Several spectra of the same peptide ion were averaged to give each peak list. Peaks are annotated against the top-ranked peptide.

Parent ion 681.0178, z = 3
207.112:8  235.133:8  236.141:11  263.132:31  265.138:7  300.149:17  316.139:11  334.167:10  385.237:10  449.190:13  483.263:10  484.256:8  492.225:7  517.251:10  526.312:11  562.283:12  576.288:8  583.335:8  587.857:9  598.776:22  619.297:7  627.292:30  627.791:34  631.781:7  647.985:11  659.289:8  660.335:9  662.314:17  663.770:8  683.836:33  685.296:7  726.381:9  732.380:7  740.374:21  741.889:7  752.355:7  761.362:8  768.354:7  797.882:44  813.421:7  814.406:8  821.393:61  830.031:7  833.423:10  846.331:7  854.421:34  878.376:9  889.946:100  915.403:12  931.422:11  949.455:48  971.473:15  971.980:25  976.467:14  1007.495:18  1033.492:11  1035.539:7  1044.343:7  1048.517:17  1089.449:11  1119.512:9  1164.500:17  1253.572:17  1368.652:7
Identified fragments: y4 483.263, y6 +DK 726.381, y7 +S 813.421, y8 +Y 976.467, y9 +G 1033.492, y9++ 517.251, y10++ +Y 598.776, y11 +G 1253.572, y11++ 627.292, y12++ +I 683.836, y13++ +L 740.374, y14++ +D 797.882, y15++ +I 854.421, y16++ +A 889.946, y17++ +Y 971.473, y17+++ 647.985, b2 +VY 263.132, b3 +A 334.167, b5 +ID 562.283, a2 235.133, AID internal 300.149, y11++ 13C 627.791, y17++ 13C 971.980
Ranked matches:
* VYAIDLIGYGYSDKPNPR [99%]
Theoretical neutral mass: 2040.0316 Da
Intensity explained: 53%
Backbone bonds with an ion: 13 of 17
Order not fixed by the main ion series: D13-K14, P15-R18

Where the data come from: Species: Zea mays. MS2 fragmentation method: CID.